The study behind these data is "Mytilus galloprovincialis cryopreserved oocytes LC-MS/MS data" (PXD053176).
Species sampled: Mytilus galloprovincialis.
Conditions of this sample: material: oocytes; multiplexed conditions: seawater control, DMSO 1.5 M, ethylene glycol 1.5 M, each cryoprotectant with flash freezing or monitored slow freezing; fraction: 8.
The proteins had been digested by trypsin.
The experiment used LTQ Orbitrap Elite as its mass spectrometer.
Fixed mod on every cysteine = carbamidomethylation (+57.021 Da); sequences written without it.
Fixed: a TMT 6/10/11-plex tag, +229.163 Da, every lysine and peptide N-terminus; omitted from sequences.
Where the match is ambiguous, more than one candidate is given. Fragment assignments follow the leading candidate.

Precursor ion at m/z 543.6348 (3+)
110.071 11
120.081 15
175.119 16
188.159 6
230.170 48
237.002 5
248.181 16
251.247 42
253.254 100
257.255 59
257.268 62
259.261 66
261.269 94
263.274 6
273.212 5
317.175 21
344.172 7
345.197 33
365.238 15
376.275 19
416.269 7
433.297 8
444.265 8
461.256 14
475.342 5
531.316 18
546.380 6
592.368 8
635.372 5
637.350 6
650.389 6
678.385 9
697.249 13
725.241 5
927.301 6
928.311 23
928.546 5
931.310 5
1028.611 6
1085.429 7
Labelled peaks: y1+ +K (376.275) | y2+ +V (475.342) | y3+ +C (635.372) | b3+ +MLG (531.316) | b4+ +F (678.385) | a4+ (650.389) | imm. F (120.081) | whole tag (230.170)
Best hit: MLGFQTSCVK
Conf.: 90%
Modified residues: only the fixed ones
Error: -0.4 ppm
Matched intensity: 15%
Bonds covered: 5 of 9
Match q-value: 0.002
Protein match: Uncharacterized protein (MGAL_10B086024, A0A8B6DCX7)
Protein positions: 272-281
Neutral mass: 1627.883 Da
Order taken from the database: M1-G3, Q5-S7